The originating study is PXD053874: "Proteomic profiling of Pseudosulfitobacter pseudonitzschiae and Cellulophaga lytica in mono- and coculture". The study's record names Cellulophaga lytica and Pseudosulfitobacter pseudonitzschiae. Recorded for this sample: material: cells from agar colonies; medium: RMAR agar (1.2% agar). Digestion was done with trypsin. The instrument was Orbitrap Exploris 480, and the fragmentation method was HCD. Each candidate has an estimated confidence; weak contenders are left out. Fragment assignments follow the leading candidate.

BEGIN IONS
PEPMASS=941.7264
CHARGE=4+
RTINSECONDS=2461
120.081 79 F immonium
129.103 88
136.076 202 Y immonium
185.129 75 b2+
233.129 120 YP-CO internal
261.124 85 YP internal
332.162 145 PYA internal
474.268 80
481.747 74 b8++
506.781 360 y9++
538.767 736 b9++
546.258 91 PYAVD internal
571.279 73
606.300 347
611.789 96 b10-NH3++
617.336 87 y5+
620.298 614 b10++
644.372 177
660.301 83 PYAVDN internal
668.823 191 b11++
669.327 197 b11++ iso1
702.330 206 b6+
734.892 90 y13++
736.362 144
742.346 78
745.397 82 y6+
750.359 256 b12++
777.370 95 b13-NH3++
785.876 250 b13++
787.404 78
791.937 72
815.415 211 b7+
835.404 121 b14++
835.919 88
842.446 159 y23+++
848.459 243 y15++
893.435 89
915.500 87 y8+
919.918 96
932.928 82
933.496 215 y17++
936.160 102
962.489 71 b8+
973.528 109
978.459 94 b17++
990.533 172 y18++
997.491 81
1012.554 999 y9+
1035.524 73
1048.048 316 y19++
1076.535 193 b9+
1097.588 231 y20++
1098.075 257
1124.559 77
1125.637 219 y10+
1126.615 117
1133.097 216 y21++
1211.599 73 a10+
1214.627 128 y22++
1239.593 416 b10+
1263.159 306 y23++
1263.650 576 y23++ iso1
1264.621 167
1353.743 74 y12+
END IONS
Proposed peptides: {"ALNHEHIFNYPYAVDNGINLDDILPGLQKEANR": "confident"}
Matched intensity: 79%
Bond coverage: 21 of 32
Residues the ladder does not order: A1-L2, N3-H6, N19-L20, D22-I23, G26-L27, K29-R33